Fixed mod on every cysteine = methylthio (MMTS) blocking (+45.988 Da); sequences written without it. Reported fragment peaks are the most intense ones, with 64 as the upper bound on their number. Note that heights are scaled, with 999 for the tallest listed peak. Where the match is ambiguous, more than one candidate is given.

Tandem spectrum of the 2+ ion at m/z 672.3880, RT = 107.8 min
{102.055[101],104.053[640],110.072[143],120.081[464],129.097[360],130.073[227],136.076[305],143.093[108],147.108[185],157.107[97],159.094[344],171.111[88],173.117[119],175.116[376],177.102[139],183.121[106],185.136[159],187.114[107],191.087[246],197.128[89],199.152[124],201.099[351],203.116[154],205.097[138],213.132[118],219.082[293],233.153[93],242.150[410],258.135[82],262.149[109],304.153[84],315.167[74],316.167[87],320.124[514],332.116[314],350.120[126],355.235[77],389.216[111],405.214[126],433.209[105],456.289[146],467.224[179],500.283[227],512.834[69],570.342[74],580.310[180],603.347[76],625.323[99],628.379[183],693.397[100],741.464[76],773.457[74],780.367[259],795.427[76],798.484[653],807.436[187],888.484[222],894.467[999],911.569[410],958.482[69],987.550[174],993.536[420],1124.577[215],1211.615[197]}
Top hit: GFDILGIKPVER (almost certain, 99%)
Chemical formula: C62H102N16O17
Share of listed intensity explained: 26%
Measured neutral mass: 1342.761 Da
Fragment matches: 102.055 (imm(E)), 120.081 (imm(F)), 177.102 (a2), 205.097 (b2), 320.124 (b3), 405.214 (a4), 433.209 (b4), 456.289 (y8 2+), 500.283 (y4), 512.834 (y9 2+), 570.342 (y10 2+), 628.379 (y5), 741.464 (y6), 798.484 (y7), 911.569 (y8)

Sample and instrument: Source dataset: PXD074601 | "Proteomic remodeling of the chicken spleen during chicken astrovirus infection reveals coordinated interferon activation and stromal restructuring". Species of origin: Gallus gallus. The digesting enzyme was trypsin. Acquisition instrument: Q Exactive.